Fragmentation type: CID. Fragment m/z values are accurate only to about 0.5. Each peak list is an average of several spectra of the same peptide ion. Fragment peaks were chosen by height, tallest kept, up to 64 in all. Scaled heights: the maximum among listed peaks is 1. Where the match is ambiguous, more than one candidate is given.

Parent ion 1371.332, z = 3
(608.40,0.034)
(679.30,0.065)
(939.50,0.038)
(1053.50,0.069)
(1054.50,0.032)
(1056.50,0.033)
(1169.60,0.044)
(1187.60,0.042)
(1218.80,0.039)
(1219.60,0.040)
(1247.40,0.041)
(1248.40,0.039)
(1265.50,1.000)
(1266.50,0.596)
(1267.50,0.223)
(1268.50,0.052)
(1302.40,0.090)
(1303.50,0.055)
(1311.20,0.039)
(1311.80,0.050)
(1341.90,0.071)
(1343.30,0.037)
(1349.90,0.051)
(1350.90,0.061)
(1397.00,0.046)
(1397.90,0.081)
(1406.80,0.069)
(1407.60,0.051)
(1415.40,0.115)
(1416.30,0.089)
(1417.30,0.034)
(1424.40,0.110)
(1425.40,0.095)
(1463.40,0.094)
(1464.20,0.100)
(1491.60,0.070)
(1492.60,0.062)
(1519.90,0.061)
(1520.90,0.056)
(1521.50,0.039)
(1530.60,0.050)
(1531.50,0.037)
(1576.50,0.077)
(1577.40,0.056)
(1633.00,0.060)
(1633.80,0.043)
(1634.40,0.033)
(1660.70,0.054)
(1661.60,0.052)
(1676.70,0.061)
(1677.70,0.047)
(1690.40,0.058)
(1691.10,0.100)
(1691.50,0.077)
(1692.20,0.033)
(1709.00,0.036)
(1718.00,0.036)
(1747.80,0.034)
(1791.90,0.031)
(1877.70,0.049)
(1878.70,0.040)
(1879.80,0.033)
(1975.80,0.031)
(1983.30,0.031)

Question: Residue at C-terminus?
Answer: K, that is, lysine.

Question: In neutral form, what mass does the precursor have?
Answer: (m/z − 1.00728) × 3 = 4110.974 Da.

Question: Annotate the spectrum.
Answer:
679.30 y(6)
1053.50 y(9) +NFI
1265.50 y(11) +PD
1491.60 y(13) +LL
1676.70 y(15) +GQ
1877.70 y(17) +SN
1463.40 y(26)^2
1519.90 y(27)^2 +I
1633.00 y(29)^2 +IL
1690.40 y(30)^2 +D
1187.60 b(11)
1311.20 b(24)^2
1424.40 b(26)^2 +LL
1660.70 b(30)^2
1983.30 b(36)^2
1056.50 b(10)-H2O
1169.60 b(11)-H2O
1415.40 b(26)-H2O^2
1302.40 b(12) or b(24)-H2O^2
1464.20 b(27)-NH3^2 or b(27)-H2O^2
1054.50 y(9) M+1
1266.50 y(11) M+1
1492.60 y(13) M+1
1677.70 y(15) M+1
1878.70 y(17) M+1

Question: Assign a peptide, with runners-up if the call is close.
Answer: SYSGPQIDILIDQGKDDEFLSNGQLLPDNFIAAC(+57.02)TEK (prob. 0.99)

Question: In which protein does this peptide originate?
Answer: S-formylglutathione hydrolase (Esd, B0BNE5), residues 210 to 246.